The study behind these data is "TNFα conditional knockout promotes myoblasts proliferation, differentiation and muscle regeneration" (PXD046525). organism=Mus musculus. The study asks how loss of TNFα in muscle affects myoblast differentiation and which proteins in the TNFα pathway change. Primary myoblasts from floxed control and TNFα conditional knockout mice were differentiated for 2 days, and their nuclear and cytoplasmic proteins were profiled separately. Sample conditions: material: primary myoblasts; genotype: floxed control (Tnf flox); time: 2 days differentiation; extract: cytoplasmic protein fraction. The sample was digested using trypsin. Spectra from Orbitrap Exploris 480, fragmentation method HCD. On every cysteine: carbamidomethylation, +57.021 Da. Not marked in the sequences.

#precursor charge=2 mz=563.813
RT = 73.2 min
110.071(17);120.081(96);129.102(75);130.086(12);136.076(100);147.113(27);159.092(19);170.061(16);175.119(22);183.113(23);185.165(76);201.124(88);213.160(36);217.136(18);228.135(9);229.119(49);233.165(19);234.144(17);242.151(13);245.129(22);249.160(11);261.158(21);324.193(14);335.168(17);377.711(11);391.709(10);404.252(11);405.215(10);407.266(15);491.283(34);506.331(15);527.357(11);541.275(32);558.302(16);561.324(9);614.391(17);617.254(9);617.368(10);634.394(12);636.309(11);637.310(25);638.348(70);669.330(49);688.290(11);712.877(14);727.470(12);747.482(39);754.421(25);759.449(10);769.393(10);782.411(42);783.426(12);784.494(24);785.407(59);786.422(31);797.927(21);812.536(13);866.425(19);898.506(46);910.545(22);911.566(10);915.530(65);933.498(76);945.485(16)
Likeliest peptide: EVLFFSGLSK
Match probability: 0.99
Close rivals: none
Mods: none
Monoisotopic mass: 1125.6070 Da
Share of listed intensity explained: 31%
From protein: Low-density lipoprotein receptor-related protein 6 (Lrp6, O88572)
Organism: Mus musculus
Neutral mass: 1125.611 Da
Annotated peaks:
110.071(17) [unassigned];120.081(96) [imm. F];129.102(75) [y1-H2O];130.086(12) [y1-NH3];136.076(100) [unassigned];147.113(27) [y1];159.092(19) [unassigned];170.061(16) [unassigned];175.119(22) [unassigned];183.113(23) [unassigned];185.165(76) [unassigned];201.124(88) [a2];213.160(36) [unassigned];217.136(18) [unassigned];228.135(9) [unassigned];229.119(49) [b2];233.165(19) [unassigned];234.144(17) [y2];242.151(13) [unassigned];245.129(22) [unassigned];249.160(11) [unassigned];261.158(21) [unassigned];324.193(14) [b3-H2O];335.168(17) [unassigned];377.711(11) [unassigned];391.709(10) [unassigned];404.252(11) [y4];405.215(10) [int(FSGL)];407.266(15) [unassigned];491.283(34) [y5];506.331(15) [unassigned];527.357(11) [unassigned];541.275(32) [unassigned];558.302(16) [unassigned];561.324(9) [unassigned];614.391(17) [unassigned];617.254(9) [unassigned];617.368(10) [unassigned];634.394(12) [unassigned];636.309(11) [unassigned];637.310(25) [unassigned];638.348(70) [y6];669.330(49) [unassigned];688.290(11) [unassigned];712.877(14) [unassigned];727.470(12) [unassigned];747.482(39) [unassigned];754.421(25) [unassigned];759.449(10) [unassigned];769.393(10) [unassigned];782.411(42) [unassigned];783.426(12) [unassigned];784.494(24) [unassigned];785.407(59) [unassigned];786.422(31) [unassigned];797.927(21) [unassigned];812.536(13) [unassigned];866.425(19) [unassigned];898.506(46) [y8];910.545(22) [unassigned];911.566(10) [unassigned];915.530(65) [unassigned];933.498(76) [unassigned];945.485(16) [unassigned]